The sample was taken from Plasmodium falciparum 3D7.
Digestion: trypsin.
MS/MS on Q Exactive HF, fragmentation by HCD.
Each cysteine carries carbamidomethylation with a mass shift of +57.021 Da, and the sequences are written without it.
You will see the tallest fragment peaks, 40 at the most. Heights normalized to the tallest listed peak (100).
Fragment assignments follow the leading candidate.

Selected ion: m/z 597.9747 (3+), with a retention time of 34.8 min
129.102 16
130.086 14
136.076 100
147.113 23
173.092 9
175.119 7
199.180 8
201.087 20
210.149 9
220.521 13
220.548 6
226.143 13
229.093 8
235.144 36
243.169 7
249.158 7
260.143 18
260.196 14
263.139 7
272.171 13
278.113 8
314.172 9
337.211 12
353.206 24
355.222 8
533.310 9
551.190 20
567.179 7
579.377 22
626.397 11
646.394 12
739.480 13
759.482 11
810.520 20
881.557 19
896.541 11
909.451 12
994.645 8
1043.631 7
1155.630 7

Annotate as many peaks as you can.
mz,ion
129.102,y1-H2O
130.086,y1-NH3
136.076,imm(Y)
147.113,y1
229.093,int. NN
235.144,a2
243.169,y2-NH3
260.196,y2
263.139,b2
278.113,int. YN
533.310,y4
646.394,y5
759.482,y6
896.541,y7
1155.630,y9-NH3

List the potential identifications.
VYNNEEFHILCLLK
Chance of being right: 0.99

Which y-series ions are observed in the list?
y1, y2, y4, y5, y6 and y7.

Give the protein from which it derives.
Hypoxanthine phosphoribosyltransferase (PF3D7_1012400, Q8IJS1), residues 64 to 77.